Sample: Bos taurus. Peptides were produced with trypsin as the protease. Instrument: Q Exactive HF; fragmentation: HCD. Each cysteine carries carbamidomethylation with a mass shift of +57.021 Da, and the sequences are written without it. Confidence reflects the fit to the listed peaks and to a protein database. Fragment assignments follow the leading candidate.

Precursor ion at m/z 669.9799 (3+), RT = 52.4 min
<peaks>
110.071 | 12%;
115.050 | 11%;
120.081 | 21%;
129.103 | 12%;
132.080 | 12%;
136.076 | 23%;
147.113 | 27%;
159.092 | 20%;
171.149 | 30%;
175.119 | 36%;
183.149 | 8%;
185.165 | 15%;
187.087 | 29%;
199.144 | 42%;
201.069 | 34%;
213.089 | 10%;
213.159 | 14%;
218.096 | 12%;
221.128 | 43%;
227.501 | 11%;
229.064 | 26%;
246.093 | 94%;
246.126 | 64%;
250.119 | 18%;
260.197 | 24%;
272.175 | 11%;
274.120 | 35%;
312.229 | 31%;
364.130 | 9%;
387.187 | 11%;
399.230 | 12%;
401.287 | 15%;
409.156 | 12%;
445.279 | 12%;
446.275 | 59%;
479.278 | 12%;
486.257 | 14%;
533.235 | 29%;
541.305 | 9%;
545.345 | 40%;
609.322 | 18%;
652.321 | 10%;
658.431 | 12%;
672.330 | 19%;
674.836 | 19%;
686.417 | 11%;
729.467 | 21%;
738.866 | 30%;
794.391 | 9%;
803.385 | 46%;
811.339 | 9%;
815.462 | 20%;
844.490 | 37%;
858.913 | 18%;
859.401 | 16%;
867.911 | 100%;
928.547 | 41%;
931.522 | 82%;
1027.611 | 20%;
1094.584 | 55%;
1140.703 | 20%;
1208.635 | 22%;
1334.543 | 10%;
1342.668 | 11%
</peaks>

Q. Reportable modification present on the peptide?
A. Modifications to report: none.

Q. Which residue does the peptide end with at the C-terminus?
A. Arginine, i.e. R.

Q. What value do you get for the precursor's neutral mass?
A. 2006.918 Da = 3 × (m/z − 1.00728).

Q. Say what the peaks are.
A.
* 175.12 = y(1)+ +R
* 401.29 = y(3)+ +LI
* 479.28 = y(8)++
* 609.32 = y(10)++ +ME
* 674.84 = y(11)++ +M
* 738.87 = y(12)++ +Q
* 803.39 = y(13)++ +E
* 867.91 = y(14)++ +E
* 274.12 = b(2)+ +SW
* 794.39 = y(13)-H2O++
* 858.91 = y(14)-H2O++
* 859.40 = y(14)-NH3++
* 246.13 = a(2)+
* 159.09 = immonium W

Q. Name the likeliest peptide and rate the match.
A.
#1 SWEEQMMEVGREDLIR (prob. 99%)
Another precursor seems to contribute: MNYSDAIVWLK (2+), giving y(1)+ 147.11, b(2)+ 246.09, y(2)+ 260.20, b(3)+ 409.16, y(3)+ 446.28, y(4)+ 545.35, y(5)+ 658.43, y(6)+ 729.47, y(7)+ 844.49, y(8)+ 931.52, y(9)+ 1094.58, y(10)+ 1208.64